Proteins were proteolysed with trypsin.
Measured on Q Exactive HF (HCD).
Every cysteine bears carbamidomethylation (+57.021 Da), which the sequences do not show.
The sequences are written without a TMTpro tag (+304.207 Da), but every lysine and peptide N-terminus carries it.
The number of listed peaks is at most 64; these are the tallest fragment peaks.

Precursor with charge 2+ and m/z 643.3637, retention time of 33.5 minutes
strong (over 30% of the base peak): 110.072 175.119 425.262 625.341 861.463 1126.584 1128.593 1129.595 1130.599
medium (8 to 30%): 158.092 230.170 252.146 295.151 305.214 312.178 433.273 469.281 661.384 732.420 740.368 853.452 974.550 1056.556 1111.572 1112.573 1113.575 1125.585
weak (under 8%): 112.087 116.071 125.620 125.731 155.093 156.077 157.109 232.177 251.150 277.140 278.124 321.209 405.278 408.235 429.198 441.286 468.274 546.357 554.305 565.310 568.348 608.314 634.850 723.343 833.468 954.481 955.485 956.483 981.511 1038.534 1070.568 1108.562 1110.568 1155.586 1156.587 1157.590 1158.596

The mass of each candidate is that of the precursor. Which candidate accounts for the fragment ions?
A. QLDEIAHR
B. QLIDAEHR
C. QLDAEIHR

Final answer: C, QLDAEIHR. Count of matched b and y ions: 9 for A, 7 for B and 13 for C.

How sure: 99%
Peak assignments:
  110.072 imm(H)
  112.087 imm(R-NH3)
  157.109 y1-H2O
  158.092 y1-NH3
  175.119 y1
  251.150 internal-IH
  295.151 y2-NH3
  305.214 tag ion
  312.178 y2
  405.278 a1
  408.235 y3-NH3
  425.262 y3
  429.198 internal-LDAE
  433.273 b1
  546.357 b2
  554.305 y4
  608.314 y5-NH3
  625.341 y5
  634.850 parent-NH3++
  661.384 b3
  723.343 y6-NH3
  732.420 b4
  740.368 y6
  833.468 a5
  853.452 y7
  861.463 b5
  974.550 b6